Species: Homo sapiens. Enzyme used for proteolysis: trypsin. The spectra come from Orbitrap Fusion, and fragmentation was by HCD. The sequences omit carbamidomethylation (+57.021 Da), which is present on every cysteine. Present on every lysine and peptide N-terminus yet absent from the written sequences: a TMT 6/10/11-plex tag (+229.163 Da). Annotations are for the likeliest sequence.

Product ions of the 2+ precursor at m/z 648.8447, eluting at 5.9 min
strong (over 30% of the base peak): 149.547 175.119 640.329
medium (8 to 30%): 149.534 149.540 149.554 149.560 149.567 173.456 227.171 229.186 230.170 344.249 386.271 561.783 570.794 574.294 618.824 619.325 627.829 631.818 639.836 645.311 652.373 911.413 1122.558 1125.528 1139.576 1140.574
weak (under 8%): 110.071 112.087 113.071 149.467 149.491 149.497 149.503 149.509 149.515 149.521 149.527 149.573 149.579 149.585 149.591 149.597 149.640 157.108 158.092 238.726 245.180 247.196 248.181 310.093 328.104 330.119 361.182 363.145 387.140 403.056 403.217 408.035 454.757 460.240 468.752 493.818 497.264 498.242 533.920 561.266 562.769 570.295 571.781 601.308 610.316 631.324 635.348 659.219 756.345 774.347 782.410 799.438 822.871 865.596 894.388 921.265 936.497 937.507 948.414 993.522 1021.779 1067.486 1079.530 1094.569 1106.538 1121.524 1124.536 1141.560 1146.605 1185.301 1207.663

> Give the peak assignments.
110.071 immonium H; 112.087 immonium R-NH3; 157.108 y1-H2O; 158.092 y1-NH3; 175.119 y1; 230.170 whole tag; 361.182 y3; 386.271 b1; 460.240 b5-NH3^2+; 468.752 b5^2+; 497.264 b6^2+; 498.242 y4; 561.783 b7^2+; 635.348 b3-NH3; 639.836 precursor-H2O^2+; 640.329 precursor-NH3^2+; 645.311 y5; 652.373 b3; 756.345 y6-H2O; 774.347 y6; 782.410 b4-NH3; 799.438 b4; 894.388 y7-NH3; 911.413 y7; 936.497 b5; 993.522 b6; 1094.569 a7; 1122.558 b7

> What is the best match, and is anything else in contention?
RHEFHGER - secure

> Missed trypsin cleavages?
1 in total, after R1.

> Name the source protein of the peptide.
Septin-10 (SEPTIN10, Q9P0V9), residues 352 to 359.

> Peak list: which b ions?
b1, b3, b4, b5, b6 and b7.

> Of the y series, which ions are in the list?
y1, y3, y4, y5, y6 and y7.